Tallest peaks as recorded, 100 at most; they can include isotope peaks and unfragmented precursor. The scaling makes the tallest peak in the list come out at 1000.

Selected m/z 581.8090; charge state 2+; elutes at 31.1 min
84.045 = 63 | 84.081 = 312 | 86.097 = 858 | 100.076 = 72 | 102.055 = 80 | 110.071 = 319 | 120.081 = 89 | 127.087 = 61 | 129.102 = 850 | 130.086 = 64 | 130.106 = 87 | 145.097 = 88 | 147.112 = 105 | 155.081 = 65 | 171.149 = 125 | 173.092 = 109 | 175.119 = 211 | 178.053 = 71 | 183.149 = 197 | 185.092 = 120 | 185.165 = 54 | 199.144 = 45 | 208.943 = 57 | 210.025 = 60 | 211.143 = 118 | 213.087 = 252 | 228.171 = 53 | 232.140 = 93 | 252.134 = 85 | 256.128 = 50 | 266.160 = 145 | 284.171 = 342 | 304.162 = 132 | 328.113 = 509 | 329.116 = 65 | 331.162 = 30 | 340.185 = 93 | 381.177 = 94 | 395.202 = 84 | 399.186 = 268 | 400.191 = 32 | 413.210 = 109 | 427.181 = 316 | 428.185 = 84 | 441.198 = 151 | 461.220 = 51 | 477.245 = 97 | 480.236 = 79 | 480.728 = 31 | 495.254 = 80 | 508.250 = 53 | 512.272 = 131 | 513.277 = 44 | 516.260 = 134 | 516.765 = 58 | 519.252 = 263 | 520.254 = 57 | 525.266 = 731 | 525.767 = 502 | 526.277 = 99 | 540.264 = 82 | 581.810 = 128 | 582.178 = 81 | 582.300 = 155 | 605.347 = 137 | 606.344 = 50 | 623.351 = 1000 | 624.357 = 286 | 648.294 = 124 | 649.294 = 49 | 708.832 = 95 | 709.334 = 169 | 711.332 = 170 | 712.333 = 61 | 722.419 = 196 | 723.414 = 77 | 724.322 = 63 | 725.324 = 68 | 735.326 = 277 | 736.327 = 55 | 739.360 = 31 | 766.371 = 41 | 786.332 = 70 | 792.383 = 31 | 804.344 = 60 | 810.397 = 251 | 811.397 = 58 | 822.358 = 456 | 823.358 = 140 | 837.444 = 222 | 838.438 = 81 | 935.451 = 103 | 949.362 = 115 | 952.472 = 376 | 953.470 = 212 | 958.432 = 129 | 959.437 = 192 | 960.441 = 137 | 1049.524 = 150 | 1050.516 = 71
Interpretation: LPDDVPIEHK 0.99
Modifications: none | Elemental formula: C52H83N13O17 | Mass error: +0.4 ppm | Backbone bonds with an ion: 8 of 9 | From protein: Protein translocase subunit SecA (secA, A0A9R0UD92) | Protein's organism: Amycolatopsis mediterranei | Neutral mass: 1161.603 Da | Order taken from the database: P6-I7
Identified fragments: y1 147.112; y2 284.171; y3 413.210; y5 623.351; y6 722.419; y7 837.444; y8 952.472; y9 1049.524; y9 2+ 525.266; b2 211.143; b4 441.198; b5 540.264; y1-H2O 129.102; y1-NH3 130.086; y2-H2O 266.160; y3-H2O 395.202; y8-NH3 935.451; y9-H2O 2+ 516.260; a2 183.149; a5 512.272; p 2+ 581.810; internal PDD 328.113; internal PIE 340.185; internal PDDV 427.181; internal PIEH 477.245; imm(E-H2O) 84.045; imm(K-NH3) 84.081; imm(L/I) 86.097; imm(E) 102.055; imm(H) 110.071; y1-H2O iso1 130.106; internal PDD iso1 329.116; internal PDDV iso1 428.185; a5 iso1 513.277; y9-H2O 2+ iso1 516.765; y9 2+ iso1 525.767; y5 iso1 624.357; y8 iso1 953.470

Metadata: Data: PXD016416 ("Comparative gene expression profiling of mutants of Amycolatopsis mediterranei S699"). The biological source of the sample is Amycolatopsis mediterranei S699. Experimental condition: material: cells. The peptides come from proteins digested with trypsin. Instrument: Q Exactive.